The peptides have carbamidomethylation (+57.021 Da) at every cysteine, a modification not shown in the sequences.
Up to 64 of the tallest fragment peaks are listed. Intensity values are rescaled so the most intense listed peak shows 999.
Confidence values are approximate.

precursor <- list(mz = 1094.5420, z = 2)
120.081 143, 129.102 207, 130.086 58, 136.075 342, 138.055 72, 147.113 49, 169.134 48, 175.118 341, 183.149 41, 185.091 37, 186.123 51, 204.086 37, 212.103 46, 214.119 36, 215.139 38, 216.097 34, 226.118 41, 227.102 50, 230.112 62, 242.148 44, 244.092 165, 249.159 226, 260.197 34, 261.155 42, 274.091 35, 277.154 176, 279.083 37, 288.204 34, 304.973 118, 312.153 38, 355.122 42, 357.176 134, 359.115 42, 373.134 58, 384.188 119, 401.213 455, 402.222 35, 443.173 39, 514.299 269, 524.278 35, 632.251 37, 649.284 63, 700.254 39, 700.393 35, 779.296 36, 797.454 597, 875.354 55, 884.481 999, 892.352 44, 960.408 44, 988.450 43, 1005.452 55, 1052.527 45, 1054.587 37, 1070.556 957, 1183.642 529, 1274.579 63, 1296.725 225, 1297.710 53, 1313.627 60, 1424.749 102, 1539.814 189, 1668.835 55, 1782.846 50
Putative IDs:
  IYENEDQLLWSPSVLPER (near certain, 99%)
Modified residues: none
Elemental formula: C99H150N24O32
Error: -7.0 ppm
Matched intensity: 75%
Species: Mus musculus
Precursor neutral mass: 2187.069 Da
Order taken from the database: I1-Y2, E3-N4, D6-Q7, S13-V14, P16-E17
Peak annotations:
ion	m/z
Imm-Y	136.075
y1	175.118
SP internal	185.091
EN-CO internal	216.097
PE internal	227.102
QL internal	242.148
EN internal	244.092
a2	249.159
b2	277.154
ENE-H2O internal	355.122
DQL internal	357.176
ENE internal	373.134
y3-NH3	384.188
y3	401.213
y4	514.299
b5-NH3	632.251
b5	649.284
y6	700.393
y7	797.454
y8	884.481
b8	1005.452
y9	1070.556
y10	1183.642
y11	1296.725
y13	1539.814
y14	1668.835

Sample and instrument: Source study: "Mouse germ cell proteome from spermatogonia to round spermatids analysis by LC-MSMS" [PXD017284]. Sample from Mus musculus. Experimental condition: material: male germ cells; fraction: fraction 2. Protease for the digest: trypsin. Acquisition: HCD on Q Exactive HF.